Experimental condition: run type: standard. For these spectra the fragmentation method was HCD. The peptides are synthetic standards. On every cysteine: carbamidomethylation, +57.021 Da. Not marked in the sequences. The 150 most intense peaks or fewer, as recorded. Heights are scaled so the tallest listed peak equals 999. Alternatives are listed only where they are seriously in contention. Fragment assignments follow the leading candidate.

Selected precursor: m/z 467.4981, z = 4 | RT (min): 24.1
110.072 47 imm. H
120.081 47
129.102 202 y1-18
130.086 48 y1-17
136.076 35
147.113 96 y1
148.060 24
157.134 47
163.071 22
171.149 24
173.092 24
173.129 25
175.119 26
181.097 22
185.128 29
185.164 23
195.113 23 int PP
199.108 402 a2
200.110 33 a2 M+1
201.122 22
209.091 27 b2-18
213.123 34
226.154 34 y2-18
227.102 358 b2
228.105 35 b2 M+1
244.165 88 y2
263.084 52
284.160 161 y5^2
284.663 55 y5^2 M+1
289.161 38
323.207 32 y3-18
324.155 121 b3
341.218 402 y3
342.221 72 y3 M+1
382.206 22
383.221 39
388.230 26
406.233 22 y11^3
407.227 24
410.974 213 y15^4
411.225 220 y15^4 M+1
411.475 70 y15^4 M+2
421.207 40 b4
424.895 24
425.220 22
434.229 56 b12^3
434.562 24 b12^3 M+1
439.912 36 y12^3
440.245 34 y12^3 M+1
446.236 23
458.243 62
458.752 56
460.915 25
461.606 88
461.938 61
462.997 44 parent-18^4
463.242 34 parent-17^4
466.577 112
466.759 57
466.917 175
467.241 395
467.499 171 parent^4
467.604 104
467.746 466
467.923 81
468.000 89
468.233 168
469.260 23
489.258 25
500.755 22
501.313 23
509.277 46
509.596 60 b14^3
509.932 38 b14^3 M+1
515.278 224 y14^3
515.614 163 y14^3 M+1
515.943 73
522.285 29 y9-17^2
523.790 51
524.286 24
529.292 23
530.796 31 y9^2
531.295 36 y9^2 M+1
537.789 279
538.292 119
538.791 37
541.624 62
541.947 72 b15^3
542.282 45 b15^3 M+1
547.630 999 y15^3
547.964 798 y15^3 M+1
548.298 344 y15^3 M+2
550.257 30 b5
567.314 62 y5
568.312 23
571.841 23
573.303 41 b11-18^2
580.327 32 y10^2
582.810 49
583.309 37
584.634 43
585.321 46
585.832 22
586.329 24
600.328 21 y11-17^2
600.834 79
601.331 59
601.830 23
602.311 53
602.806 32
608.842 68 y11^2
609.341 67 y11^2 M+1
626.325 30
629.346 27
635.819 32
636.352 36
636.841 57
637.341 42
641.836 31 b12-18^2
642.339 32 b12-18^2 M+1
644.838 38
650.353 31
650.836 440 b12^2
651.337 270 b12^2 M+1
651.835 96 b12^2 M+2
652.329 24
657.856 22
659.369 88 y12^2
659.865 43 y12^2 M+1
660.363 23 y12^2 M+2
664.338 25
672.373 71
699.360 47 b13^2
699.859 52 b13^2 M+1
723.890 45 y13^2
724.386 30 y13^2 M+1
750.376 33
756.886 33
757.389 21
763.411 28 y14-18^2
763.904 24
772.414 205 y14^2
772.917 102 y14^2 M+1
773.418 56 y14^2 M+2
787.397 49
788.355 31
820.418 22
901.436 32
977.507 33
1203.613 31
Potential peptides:
1. PEPPETGVSRLHPEPPK	very strong, 99%
Chemical formula: C83H131N23O26 | Measured neutral mass: 1865.963 Da | Order taken from the database: P1-E2, S9-H12